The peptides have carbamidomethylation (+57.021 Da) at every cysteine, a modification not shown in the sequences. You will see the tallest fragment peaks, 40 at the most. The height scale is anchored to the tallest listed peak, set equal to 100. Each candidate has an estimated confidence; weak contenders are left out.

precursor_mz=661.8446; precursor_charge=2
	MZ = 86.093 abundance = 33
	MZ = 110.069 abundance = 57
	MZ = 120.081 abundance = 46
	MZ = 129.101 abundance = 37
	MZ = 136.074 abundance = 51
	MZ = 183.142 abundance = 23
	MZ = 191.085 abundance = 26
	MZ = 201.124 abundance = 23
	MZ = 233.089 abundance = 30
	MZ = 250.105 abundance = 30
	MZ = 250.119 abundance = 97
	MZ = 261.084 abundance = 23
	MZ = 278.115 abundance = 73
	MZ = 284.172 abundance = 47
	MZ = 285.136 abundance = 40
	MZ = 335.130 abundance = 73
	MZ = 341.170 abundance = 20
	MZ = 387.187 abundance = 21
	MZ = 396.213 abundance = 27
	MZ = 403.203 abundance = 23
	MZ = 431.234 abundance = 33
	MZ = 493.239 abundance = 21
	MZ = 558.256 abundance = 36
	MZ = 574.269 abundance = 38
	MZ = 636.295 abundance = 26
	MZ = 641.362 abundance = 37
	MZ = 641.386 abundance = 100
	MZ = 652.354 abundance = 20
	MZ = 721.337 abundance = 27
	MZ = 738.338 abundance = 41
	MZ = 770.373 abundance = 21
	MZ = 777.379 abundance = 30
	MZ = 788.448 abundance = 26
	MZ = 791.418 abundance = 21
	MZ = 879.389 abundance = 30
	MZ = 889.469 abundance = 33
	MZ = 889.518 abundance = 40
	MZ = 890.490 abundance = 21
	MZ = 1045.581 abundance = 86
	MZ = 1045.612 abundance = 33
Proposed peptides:
  NYGVTFPIFHK (prob. 0.99)
Modified residues: none
Chemical formula: C65H91N15O15
Precursor mass error: -5.5 ppm
Share of listed intensity explained: 53%
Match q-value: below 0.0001
Precursor neutral mass: 1321.675 Da
Fragment annotation:
| m/z | ion |
|---|---|
| 641.386 | y5 |
| 250.119 | a2 |
| 1045.581 | y9 |
| 278.115 | b2 |
| 335.130 | b3 |
| 110.069 | immonium H |
| 136.074 | immonium Y |
| 284.172 | y2 |
| 120.081 | immonium F |
| 285.136 | int FH |
| 129.101 | y1-H2O |
| 431.234 | y3 |
| 788.448 | y6 |
| 201.124 | int VT |
| 261.084 | b2-NH3 |

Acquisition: The sample is from Homo sapiens. Peptides were produced with trypsin as the protease. MS instrument: TripleTOF 5600.